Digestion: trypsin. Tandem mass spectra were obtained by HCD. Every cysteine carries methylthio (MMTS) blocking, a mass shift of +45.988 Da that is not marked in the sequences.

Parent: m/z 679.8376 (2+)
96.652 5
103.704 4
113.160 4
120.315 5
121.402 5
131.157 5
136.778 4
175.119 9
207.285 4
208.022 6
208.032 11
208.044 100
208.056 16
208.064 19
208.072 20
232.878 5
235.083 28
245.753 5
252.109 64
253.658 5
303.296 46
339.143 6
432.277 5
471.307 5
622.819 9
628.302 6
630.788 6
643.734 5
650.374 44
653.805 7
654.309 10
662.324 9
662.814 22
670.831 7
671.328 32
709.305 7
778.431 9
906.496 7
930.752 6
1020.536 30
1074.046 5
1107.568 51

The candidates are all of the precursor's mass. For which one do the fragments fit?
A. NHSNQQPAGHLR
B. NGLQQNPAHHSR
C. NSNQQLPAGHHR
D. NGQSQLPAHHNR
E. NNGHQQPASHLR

Chosen: A (NHSNQQPAGHLR).

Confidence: 99%
Peak annotations: [(175.119, "y1"), (650.374, "y6"), (778.431, "y7"), (906.496, "y8"), (1020.536, "y9"), (1107.568, "y10"), (622.819, "y11^2"), (252.109, "b2"), (339.143, "b3"), (709.305, "b6"), (235.083, "b2-NH3"), (670.831, "p-H2O^2"), (671.328, "p-NH3^2")]